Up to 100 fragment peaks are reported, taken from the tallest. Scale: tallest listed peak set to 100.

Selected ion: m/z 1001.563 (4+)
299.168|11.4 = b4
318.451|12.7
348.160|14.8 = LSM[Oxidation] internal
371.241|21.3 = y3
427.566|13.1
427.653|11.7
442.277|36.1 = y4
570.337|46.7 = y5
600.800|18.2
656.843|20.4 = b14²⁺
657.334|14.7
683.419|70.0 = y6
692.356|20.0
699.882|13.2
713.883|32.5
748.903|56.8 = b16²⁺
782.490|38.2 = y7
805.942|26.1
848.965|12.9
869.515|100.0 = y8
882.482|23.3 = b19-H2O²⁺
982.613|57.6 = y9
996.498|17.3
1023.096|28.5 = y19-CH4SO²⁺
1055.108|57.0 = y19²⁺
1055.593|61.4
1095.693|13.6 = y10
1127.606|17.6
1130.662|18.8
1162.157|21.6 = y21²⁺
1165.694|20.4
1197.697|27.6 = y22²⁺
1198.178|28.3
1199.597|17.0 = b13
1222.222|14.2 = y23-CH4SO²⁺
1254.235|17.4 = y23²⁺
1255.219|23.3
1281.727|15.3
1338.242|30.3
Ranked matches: {"GGAIEGAVASKEEILALATLPNREGLLSM[Oxidation]LLSVLQAPVR": 0.90}
Molecular formula: C176H304N48O55S
Calculated monoisotopic mass: 4002.2187 Da
Share of listed intensity explained: 63%
Bonds covered: 15 of 38
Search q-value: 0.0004
Source protein: Large ribosomal subunit protein uL10 (rplJ, Q04JZ3)
Residues: 111-149
Species: Streptococcus pneumoniae
Order not fixed by the main ion series: G1-I4, E5-E13, L15-A16, T19-L20, P21-M29, P37-R39

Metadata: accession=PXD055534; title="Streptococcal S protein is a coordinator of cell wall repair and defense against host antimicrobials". Organism of origin: Streptococcus pneumoniae D39. The study examines how the conserved streptococcal S protein (Ess) coordinates cell wall repair and modification in Streptococcus pneumoniae. Proteins interacting with the S protein were identified by GFP-Trap pull-down of a GFP-Ess fusion strain compared with a strain expressing GFP alone as a negative control, followed by LC-MS/MS. Experimental condition: strain: D39; material: cell lysate; medium: C+Y medium; time: exponential phase (OD600 0.2); extract: GFP-Trap pull-down. The digest was prepared with trypsin. Analysis was carried out on Orbitrap Exploris 480.